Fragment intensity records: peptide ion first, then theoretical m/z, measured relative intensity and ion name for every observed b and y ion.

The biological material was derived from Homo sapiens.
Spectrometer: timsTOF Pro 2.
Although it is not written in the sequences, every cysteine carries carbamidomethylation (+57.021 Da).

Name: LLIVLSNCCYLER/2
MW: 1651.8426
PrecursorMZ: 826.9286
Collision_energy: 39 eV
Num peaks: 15
227.175 35 b2
340.259 100 b3
417.246 15 y3
439.328 82 b4
552.412 6 b5
580.309 37 y4
639.444 6 b6
740.340 31 y5
900.370 7 y6
1014.413 40 y7
1101.445 55 y8
1214.529 44 y9
1236.612 25 b10
1313.598 15 y10
1426.682 12 y11

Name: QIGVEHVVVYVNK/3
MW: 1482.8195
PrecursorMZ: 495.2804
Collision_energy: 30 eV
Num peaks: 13
360.224 30 y3
479.279 100 y8^2+
481.277 31 b9^2+
523.287 32 y4
593.335 77 y10^2+
612.343 38 b11^2+
621.846 70 y11^2+
622.356 72 y5
664.341 31 b6
678.388 73 y12^2+
721.424 42 y6
820.493 31 y7
862.478 31 b8

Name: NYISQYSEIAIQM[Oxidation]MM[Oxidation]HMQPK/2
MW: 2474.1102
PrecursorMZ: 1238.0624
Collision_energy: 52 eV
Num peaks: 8
391.198 100 b3
787.359 77 y6
1098.510 23 b9
1169.547 91 b10
1193.493 50 y9
1306.578 25 y10
1377.615 86 y11
1490.699 93 y12

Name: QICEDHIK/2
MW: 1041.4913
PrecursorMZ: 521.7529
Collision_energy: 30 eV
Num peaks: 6
260.197 17 y2
397.256 78 y3
512.283 41 y4
641.325 32 y5
801.356 100 y6
914.440 47 y7

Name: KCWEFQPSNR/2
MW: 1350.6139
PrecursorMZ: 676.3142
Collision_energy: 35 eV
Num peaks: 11
289.133 73 b2
473.247 69 y4
475.212 74 b3
601.305 64 y5
604.255 39 b4
748.374 22 y6
877.416 50 y7
879.382 31 b6
1063.467 100 b8
1063.496 66 y8
1223.526 12 y9

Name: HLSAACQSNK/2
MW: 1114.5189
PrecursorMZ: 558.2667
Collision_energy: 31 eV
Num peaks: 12
251.150 64 b2
348.188 29 y3
409.219 67 b4
480.257 29 b5
636.277 100 y5
640.287 35 b6
707.314 45 y6
768.346 65 b7
778.351 52 y7
865.383 65 y8
969.421 70 b9
978.467 41 y9